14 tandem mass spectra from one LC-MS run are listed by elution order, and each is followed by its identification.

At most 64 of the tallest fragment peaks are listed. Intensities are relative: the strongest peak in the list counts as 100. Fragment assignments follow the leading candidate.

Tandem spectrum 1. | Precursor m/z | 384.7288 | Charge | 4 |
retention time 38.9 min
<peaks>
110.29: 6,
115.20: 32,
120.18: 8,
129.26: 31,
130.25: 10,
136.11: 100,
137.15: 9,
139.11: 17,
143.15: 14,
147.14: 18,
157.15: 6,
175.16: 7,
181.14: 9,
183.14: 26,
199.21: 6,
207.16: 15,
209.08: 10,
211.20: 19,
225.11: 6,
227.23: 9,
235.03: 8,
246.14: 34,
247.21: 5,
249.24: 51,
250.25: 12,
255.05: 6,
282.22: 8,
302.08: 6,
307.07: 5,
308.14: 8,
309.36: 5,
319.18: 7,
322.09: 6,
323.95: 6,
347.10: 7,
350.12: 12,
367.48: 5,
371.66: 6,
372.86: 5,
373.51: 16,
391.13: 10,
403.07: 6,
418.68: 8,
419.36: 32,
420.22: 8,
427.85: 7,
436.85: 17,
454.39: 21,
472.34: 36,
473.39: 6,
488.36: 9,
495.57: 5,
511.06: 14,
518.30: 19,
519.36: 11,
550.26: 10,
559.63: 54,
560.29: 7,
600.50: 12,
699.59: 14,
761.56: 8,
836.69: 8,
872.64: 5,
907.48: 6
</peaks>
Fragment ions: 147.14 is y1 +K; 246.14 is y2 +V; 472.34 is y4 +PE; 600.50 is y5 +K; 699.59 is y6 +V; 836.69 is y7 +H; 907.48 is y8 +A; 511.06 is y9^2+ +L; 559.63 is y10^2+ +P; 373.51 is y10^3+; 143.15 is b2 +AA; 129.26 is y1-H2O; 115.20 is a2; 488.36 is a5; 454.39 is y8^2+ or y4-H2O; 110.29 is Imm-H; 136.11 is Imm-Y; 473.39 is y4 isotope
Match: AAYIPLAHVKPEVK 99%

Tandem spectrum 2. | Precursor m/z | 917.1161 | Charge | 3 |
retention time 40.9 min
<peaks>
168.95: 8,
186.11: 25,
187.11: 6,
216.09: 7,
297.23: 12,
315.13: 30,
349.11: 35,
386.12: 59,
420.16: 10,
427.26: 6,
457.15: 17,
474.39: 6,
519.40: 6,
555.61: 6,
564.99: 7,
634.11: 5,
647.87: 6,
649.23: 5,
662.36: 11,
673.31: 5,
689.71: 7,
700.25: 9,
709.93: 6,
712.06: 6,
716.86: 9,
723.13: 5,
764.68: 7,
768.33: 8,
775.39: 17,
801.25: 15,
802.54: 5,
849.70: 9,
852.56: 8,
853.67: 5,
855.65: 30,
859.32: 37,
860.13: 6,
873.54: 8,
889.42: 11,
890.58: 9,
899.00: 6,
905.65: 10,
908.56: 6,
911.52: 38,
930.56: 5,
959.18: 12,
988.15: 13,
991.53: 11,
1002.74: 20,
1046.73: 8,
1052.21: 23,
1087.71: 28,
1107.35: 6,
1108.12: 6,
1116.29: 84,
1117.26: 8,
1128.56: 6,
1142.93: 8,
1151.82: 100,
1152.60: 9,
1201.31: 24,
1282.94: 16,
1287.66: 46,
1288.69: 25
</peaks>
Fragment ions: 662.36 is y7; 775.39 is y8 +L; 991.53 is y10 +TD; 1128.56 is y11 +H; 564.99 is y11^2+; 689.71 is y13^2+ +SY; 852.56 is y16^2+ +PVE; 959.18 is y18^2+ +GR; 1002.74 is y19^2+ +S; 1052.21 is y20^2+ +V; 1087.71 is y21^2+ +A; 1116.29 is y22^2+ +G; 1151.82 is y23^2+ +A; 768.33 is y23^3+; 1201.31 is y24^2+ +V; 801.25 is y24^3+; 1282.94 is y25^2+ +Y; 855.65 is y25^3+; 186.11 is b2 +GQ; 349.11 is b3 +Y; 519.40 is b5 +VA; 988.15 is b19^2+; 859.32 is b26^3+; 802.54 is b16-H2O^2+; 420.16 is a4; 911.52 is p-H2O^3+
Match: GQYVAGAVSGRPVESYHTDLGSNAASR 99%

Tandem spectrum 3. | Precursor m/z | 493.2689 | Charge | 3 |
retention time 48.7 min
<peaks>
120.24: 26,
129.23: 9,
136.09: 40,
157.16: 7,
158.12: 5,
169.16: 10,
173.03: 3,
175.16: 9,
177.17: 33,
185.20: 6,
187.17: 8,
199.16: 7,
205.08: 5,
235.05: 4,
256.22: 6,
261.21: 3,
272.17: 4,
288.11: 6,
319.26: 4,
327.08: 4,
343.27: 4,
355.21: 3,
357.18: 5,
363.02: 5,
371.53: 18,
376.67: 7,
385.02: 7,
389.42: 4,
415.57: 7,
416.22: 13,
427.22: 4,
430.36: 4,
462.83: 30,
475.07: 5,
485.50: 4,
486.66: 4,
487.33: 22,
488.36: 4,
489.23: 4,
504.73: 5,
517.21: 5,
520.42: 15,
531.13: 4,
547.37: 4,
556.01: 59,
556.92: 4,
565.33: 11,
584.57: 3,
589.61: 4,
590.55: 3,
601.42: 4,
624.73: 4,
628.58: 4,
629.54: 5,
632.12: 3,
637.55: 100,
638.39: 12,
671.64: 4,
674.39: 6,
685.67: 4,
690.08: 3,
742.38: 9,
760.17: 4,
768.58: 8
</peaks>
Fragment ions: 175.16 is y1 +R; 288.11 is y2 +I; 416.22 is y4 +GA; 487.33 is y5 +A; 768.58 is y8 +PAL; 462.83 is y9^2+ +R; 520.42 is y10^2+ +D; 556.01 is y11^2+ +A; 637.55 is y12^2+ +Y; 205.08 is b2 +GF; 187.17 is b2-H2O; 177.17 is a2; 120.24 is Imm-F; 136.09 is Imm-Y; 488.36 is y5 isotope
Match: GFYADRPALAGAIR 99%

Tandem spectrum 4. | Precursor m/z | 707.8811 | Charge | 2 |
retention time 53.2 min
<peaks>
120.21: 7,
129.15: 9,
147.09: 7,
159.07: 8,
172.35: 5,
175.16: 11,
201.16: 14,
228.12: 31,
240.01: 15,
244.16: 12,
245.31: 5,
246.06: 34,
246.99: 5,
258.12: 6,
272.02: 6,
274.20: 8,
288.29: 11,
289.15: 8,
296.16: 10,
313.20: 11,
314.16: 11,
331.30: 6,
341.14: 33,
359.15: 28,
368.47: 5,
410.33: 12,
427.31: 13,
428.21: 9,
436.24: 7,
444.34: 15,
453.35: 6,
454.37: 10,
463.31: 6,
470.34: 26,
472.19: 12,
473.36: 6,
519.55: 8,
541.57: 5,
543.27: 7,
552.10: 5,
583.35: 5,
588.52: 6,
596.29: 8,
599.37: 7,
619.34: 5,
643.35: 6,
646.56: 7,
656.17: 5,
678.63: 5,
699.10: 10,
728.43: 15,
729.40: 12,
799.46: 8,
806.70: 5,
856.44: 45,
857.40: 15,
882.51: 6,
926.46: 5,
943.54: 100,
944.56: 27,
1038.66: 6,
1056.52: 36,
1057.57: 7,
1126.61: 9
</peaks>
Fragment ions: 175.16 is y1 +R; 274.20 is y2 +V; 470.34 is y4 +PV; 599.37 is y5 +E; 728.43 is y6 +E; 799.46 is y7 +A; 856.44 is y8 +G; 943.54 is y9 +S; 1056.52 is y10 +L; 159.07 is b2 +TG; 246.06 is b3 +S; 359.15 is b4 +L; 453.35 is y4-NH3; 926.46 is y9-NH3; 1038.66 is y10-H2O; 228.12 is b3-H2O; 341.14 is b4-H2O; 454.37 is b5-H2O; 331.30 is a4; 444.34 is a5; 472.19 is b5 or y9^2+; 699.10 is p-H2O^2+; 857.40 is y8 isotope; 944.56 is y9 isotope; 1057.57 is y10 isotope
Match: TGSLLSGAEEPVVR 99%

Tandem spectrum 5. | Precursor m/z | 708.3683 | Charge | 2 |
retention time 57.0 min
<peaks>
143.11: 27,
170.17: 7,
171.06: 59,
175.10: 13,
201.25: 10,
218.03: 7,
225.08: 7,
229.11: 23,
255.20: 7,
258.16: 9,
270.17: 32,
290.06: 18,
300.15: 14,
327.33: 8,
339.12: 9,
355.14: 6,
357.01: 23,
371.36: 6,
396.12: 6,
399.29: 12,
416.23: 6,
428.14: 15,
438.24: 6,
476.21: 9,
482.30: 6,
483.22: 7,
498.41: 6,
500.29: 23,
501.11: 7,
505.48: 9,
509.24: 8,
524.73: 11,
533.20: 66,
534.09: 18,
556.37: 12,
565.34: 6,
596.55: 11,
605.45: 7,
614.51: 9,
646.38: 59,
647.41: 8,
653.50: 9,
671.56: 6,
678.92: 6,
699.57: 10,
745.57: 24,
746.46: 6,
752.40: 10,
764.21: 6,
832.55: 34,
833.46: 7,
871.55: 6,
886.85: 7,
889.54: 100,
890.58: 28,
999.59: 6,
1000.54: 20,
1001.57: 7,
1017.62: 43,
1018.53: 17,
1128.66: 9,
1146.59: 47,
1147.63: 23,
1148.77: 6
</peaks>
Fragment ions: 175.10 is y1 +R; 290.06 is y2 +D; 476.21 is y3 +W; 533.20 is y4 +G; 646.38 is y5 +I; 745.57 is y6 +V; 832.55 is y7 +S; 889.54 is y8 +G; 1017.62 is y9 +Q; 1146.59 is y10 +E; 171.06 is b2 +VA; 270.17 is b3 +V; 399.29 is b4 +E; 671.56 is b7 +QGS; 871.55 is y8-H2O; 999.59 is y9-H2O; 1000.54 is y9-NH3; 500.29 is y9-H2O^2+; 1128.66 is y10-H2O; 614.51 is y11-H2O^2+; 653.50 is b7-H2O; 752.40 is b8-H2O; 143.11 is a2; 371.36 is a4; 556.37 is a6; 699.57 is p-H2O^2+; 534.09 is y4 isotope; 647.41 is y5 isotope; 746.46 is y6 isotope; 833.46 is y7 isotope; 890.58 is y8 isotope; 1001.57 is y9-NH3 isotope; 1018.53 is y9 isotope; 1147.63 is y10 isotope
Match: VAVEQGSVIGWDR 99%

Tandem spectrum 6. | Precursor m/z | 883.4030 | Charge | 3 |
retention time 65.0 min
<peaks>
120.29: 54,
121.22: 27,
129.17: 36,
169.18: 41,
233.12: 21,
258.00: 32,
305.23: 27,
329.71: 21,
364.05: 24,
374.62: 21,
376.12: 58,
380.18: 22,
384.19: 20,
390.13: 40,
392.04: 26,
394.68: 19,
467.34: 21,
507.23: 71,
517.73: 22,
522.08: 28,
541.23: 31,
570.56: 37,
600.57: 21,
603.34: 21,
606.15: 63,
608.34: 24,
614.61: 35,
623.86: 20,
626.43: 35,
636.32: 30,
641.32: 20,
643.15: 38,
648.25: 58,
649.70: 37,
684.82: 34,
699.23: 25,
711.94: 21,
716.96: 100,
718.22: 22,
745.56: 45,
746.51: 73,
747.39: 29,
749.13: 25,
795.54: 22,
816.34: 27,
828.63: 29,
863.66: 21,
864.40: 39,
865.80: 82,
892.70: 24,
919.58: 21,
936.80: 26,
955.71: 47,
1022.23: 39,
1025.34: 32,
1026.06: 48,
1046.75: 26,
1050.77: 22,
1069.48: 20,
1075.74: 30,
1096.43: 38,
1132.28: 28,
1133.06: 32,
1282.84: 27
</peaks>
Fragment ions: 305.23 is y3 +GTK; 392.04 is y4 +S; 507.23 is y5 +D; 606.15 is y6 +V; 626.43 is y12^2+; 892.70 is y17^2+; 649.70 is b12^2+; 828.63 is b16^2+; 1022.23 is b19^2+ +MQQ; 699.23 is b13^2+ or b7-H2O; 864.40 is b8 or y24^3+; 120.29 is Imm-F
Match: GDDSRGEFYSIAVSNGMQQVDSGTK 99%

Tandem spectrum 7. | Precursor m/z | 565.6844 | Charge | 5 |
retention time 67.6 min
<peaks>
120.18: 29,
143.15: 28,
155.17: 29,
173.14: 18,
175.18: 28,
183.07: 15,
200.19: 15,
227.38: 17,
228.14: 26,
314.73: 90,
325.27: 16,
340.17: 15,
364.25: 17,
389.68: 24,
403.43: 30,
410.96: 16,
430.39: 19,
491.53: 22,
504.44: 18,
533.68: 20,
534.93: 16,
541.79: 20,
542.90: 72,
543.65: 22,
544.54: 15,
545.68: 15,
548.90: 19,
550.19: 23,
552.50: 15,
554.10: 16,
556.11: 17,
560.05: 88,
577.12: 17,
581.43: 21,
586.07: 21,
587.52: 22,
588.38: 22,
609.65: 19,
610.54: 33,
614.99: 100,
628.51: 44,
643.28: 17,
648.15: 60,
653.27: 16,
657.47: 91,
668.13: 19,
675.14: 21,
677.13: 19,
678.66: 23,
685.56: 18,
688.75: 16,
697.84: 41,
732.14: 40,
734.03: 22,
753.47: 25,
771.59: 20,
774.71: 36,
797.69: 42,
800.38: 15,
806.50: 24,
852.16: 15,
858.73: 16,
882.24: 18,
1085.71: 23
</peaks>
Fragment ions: 175.18 is y1 +R; 403.43 is y3 +LD; 628.51 is y5 +PK; 314.73 is y5^2+; 858.73 is y7 +TE; 542.90 is y9^2+ +PE; 648.15 is y16^3+; 771.59 is b7; 677.13 is b12^2+; 806.50 is b14^2+ +QM; 753.47 is b7-H2O; 668.13 is b12-H2O^2+; 732.14 is b13-H2O^2+; 797.69 is b14-H2O^2+; 173.14 is a2; 120.18 is Imm-F
Match: EAGLDREILAHFQMEPETEPKLDR 90%

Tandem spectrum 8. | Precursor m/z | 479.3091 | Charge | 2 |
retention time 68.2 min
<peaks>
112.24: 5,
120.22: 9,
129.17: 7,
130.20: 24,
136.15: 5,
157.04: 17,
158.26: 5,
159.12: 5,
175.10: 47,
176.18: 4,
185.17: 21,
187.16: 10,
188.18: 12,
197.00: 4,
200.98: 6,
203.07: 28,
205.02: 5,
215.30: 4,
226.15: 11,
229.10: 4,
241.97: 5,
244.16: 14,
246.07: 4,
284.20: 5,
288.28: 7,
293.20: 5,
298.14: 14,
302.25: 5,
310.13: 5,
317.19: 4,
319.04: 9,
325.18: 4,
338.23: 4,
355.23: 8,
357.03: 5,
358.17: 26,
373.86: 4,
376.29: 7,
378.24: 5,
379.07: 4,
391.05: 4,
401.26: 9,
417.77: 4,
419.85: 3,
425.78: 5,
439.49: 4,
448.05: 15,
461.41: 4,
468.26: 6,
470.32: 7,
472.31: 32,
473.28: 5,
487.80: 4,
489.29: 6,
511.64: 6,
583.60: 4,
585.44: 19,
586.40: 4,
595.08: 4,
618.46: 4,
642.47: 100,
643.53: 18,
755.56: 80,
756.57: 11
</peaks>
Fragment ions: 401.26 is y3 +LLR; 472.31 is y4 +A; 585.44 is y5 +L; 642.47 is y6 +G; 755.56 is y7 +L; 203.07 is b2 +TT; 157.04 is y1-H2O; 185.17 is b2-H2O; 298.14 is b3-H2O; 355.23 is b4-H2O; 468.26 is b5-H2O; 175.10 is y1 or a2; 473.28 is y4 isotope; 586.40 is y5 isotope; 643.53 is y6 isotope; 756.57 is y7 isotope
Match: TTLGLALLR 99%

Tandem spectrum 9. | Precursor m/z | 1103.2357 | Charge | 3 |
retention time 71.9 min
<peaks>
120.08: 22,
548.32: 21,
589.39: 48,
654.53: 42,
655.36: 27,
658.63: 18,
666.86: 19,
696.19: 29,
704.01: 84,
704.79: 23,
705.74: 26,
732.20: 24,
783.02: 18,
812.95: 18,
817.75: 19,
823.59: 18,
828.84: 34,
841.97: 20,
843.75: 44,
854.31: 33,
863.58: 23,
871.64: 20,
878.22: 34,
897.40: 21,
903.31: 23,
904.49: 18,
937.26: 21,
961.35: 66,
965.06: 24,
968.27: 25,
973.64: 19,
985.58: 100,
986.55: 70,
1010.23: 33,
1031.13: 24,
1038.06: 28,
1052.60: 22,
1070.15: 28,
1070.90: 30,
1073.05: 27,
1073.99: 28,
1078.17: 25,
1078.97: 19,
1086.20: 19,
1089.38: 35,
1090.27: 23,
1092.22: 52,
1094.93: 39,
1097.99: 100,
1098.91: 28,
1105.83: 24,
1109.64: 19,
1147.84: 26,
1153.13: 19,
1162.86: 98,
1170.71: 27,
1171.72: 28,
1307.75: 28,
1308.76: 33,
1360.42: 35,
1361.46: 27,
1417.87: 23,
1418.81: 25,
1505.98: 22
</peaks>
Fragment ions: 589.39 is y5; 985.58 is y9; 1170.71 is y11 +GK; 1307.75 is y12 +H; 654.53 is y12^2+; 704.01 is y13^2+ +V; 1109.64 is y22^2+; 1417.87 is b13; 1360.42 is b27^2+; 937.26 is y19-H2O^2+; 1153.13 is b23-H2O^2+; 120.08 is Imm-F; 986.55 is y9 isotope; 1418.81 is b13 isotope
Match: AGLADFETERDLVGGAAIDVHGKPLADETLAR 90%

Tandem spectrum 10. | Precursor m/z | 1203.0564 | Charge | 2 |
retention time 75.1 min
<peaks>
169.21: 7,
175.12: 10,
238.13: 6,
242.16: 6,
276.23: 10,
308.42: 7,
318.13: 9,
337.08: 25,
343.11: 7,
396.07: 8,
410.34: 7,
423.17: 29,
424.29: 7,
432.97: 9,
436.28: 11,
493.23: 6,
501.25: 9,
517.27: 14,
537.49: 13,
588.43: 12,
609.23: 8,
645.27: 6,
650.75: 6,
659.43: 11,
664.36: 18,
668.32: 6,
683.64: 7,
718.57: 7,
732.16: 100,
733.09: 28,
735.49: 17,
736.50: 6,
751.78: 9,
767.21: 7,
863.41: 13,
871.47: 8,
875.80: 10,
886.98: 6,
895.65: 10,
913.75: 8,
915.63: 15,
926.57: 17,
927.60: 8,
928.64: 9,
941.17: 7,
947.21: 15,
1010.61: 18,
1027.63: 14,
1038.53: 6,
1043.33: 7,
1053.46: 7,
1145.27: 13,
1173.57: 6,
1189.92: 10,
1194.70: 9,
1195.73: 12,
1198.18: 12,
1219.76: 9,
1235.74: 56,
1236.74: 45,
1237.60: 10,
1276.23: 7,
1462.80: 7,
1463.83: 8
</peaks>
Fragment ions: 175.12 is y1 +R; 276.23 is y2 +T; 423.17 is y3 +F; 664.36 is y5 +QI; 735.49 is y6 +A; 863.41 is y7 +Q; 1010.61 is y8 +F; 1235.74 is y10 +PQ; 318.13 is b3 +VMS; 718.57 is y6-NH3; 424.29 is y3 isotope; 736.50 is y6 isotope; 1236.74 is y10 isotope
Match: VMSYGSMGGDGQPQFQAQIFTR 90%

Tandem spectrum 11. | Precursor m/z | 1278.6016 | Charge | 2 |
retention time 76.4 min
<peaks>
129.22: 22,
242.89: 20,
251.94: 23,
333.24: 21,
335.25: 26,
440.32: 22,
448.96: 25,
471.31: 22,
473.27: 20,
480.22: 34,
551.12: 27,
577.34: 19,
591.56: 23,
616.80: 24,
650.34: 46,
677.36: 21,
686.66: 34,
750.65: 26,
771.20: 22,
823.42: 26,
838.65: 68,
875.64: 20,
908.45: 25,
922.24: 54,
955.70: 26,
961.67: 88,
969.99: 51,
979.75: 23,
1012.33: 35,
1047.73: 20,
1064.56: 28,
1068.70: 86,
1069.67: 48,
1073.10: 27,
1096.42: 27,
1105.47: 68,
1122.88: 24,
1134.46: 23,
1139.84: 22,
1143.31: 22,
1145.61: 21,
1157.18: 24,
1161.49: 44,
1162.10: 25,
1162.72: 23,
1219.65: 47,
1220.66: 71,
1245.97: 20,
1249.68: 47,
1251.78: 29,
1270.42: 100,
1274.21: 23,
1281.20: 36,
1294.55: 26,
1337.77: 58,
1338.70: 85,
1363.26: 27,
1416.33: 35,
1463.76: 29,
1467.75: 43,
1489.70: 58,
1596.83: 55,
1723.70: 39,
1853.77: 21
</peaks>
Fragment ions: 480.22 is y4; 551.12 is y5 +A; 650.34 is y6 +V; 1068.70 is y10; 1337.77 is y13 +GPD; 1723.70 is y16 +KEE; 1012.33 is y19^2+ +GIE; 1105.47 is y21^2+ +GE; 1161.49 is y22^2+ +L; 591.56 is b6; 961.67 is b9 +IEK; 1219.65 is b11 +EE; 1069.67 is y10 isotope
Match: YALGEGIEKEEGPDFAAEVASMSR 90%

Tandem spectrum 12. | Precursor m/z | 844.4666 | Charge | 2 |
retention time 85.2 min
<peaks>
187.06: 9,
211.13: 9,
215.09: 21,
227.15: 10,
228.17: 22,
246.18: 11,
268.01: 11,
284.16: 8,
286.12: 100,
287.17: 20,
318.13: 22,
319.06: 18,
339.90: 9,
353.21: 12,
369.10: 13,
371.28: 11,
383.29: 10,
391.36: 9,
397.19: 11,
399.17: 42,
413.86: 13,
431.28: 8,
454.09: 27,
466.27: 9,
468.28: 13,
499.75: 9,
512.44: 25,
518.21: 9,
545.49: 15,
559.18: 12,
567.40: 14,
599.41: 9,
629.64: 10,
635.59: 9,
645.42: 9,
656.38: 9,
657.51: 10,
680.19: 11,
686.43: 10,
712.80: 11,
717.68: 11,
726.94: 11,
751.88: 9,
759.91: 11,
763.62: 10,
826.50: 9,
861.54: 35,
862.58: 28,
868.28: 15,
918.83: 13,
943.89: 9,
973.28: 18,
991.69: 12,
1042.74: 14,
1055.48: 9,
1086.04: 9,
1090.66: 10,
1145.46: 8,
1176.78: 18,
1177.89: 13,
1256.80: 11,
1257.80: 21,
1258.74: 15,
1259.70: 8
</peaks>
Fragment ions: 246.18 is y2 +VK; 861.54 is y8; 431.28 is y8^2+; 545.49 is y10^2+ +VE; 1176.78 is y11 +S; 645.42 is y12^2+ +L; 215.09 is b2 +DV; 286.12 is b3 +A; 399.17 is b4 +I; 512.44 is b5 +L; 599.41 is b6 +S; 228.17 is y2-H2O; 268.01 is b3-H2O; 187.06 is a2; 371.28 is a4; 1177.89 is y11 isotope
Match: DVAILSVEPIGNYAVK 90%

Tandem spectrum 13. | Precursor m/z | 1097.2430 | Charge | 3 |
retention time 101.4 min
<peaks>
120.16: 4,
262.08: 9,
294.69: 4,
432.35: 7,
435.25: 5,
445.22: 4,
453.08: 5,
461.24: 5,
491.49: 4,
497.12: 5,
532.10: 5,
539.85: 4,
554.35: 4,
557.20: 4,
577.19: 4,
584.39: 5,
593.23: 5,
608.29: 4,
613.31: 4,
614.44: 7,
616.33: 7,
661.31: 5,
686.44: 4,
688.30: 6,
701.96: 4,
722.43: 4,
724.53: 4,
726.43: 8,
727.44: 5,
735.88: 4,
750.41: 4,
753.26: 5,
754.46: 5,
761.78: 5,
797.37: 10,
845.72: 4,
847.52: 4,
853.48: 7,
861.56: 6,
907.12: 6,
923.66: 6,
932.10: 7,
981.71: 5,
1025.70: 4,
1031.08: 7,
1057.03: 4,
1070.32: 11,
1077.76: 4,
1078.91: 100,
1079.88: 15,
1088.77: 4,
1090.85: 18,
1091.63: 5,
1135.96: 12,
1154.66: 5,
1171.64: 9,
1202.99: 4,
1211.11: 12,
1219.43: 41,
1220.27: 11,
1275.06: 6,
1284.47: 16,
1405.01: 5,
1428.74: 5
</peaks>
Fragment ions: 613.31 is y5; 726.43 is y6 +I; 1025.70 is y9 +LAD; 1154.66 is y10 +E; 845.72 is y15^2+; 981.71 is y18^2+ +SNA; 1078.91 is y20^2+ +PP; 1219.43 is y23^2+ +PAL; 453.08 is b4; 554.35 is b5 +T; 724.53 is b7 +AV; 853.48 is b8 +E; 435.25 is b4-H2O; 727.44 is y6 isotope
Match: MGYTTAVEPALPPSNALATHLELADIPLLDR 90%

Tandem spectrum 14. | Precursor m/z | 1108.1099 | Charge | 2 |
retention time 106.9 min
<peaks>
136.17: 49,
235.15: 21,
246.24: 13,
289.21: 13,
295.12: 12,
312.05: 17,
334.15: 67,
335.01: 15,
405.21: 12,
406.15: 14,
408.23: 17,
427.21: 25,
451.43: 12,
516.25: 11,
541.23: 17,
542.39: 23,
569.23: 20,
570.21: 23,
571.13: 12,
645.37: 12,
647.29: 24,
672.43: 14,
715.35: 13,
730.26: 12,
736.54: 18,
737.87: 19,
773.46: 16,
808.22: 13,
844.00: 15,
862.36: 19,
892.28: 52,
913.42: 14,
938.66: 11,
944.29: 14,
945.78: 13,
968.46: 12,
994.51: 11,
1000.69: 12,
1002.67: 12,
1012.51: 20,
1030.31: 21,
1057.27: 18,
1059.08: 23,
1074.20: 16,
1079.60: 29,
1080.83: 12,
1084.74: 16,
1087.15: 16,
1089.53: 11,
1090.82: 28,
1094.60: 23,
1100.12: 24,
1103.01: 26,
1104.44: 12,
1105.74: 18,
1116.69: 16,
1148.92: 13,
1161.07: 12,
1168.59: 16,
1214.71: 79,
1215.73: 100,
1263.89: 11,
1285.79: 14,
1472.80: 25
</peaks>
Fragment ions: 246.24 is y2 +AR; 1214.71 is y12; 1285.79 is y13 +A; 736.54 is y15^2+ +DA; 892.28 is y18^2+ +PLT; 334.15 is b3 +LGY; 405.21 is a4; 136.17 is Imm-Y
Match: LGYVPLTDAAPVIAAAELGFAR 90%

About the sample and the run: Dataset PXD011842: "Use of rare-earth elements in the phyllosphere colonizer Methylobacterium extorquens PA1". Sample organism: Methylorubrum extorquens PA1. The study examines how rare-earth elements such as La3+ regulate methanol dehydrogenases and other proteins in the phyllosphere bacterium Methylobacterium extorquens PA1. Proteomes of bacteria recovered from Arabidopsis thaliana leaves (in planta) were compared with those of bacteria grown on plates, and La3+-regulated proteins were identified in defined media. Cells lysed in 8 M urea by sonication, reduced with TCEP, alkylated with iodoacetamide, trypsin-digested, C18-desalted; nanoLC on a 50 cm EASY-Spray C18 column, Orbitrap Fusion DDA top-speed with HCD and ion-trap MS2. The proteins were cleaved with trypsin. How were the spectra acquired? On Orbitrap Fusion, using HCD. MS2 resolution: low (0.5 m/z tolerance).